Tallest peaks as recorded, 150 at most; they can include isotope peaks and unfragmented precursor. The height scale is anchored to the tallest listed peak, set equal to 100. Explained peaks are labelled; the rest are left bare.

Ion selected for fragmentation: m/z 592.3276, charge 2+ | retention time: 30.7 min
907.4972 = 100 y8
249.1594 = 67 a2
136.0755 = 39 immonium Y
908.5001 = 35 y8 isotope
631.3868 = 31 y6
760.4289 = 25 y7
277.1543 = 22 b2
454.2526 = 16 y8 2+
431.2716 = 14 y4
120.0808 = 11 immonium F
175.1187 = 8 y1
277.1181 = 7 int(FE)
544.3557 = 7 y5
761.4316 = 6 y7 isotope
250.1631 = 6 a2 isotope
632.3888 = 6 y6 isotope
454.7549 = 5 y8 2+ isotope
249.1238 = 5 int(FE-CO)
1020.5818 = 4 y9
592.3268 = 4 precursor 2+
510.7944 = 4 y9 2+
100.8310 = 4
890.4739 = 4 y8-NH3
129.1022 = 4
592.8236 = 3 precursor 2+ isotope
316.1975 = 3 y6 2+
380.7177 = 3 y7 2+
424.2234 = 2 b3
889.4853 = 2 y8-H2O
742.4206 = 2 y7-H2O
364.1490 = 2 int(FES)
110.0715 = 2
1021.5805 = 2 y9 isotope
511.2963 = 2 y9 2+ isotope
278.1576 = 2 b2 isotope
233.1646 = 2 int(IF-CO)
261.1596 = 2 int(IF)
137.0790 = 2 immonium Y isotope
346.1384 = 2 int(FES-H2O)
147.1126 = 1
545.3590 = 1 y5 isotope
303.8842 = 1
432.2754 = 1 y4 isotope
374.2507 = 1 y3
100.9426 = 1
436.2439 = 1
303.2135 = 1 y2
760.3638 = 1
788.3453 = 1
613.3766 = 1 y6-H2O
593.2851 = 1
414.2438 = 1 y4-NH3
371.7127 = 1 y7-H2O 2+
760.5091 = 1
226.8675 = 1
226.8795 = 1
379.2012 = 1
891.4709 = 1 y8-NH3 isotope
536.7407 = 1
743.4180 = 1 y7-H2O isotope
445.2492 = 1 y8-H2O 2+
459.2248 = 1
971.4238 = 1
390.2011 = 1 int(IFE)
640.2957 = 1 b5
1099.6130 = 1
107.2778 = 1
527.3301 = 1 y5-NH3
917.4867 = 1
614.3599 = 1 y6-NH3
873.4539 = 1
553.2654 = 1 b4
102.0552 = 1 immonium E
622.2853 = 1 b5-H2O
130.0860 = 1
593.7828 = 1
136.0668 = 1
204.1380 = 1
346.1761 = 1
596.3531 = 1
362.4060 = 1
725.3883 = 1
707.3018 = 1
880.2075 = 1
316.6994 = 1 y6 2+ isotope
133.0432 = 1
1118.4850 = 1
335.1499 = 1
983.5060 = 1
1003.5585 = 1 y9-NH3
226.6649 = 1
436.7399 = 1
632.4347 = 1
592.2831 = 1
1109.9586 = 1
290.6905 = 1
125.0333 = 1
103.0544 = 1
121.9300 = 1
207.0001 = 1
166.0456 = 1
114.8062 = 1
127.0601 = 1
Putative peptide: YIFESIGAKR
Match confidence: confident, 99%
Lower-ranked matches: -
Mods: none
Formula: C55H86N14O15
Calculated mass: 1182.6397 Da
Bond coverage: 9 of 9
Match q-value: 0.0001
Source protein: Myosin-binding protein C, cardiac-type (MYBPC3, Q14896)
Taxon: Homo sapiens
Observed mass: 1182.641 Da
Residues whose order the peaks leave open: none

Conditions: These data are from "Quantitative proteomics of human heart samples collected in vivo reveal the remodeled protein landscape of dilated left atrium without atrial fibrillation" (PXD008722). The sample was taken from Homo sapiens. Sample details: material: right atrium biopsy; clinical group: mitral valve regurgitation; fraction: 5. Proteins were subjected to digestion with trypsin. Instrument used: Q Exactive. Fragmentation used: HCD.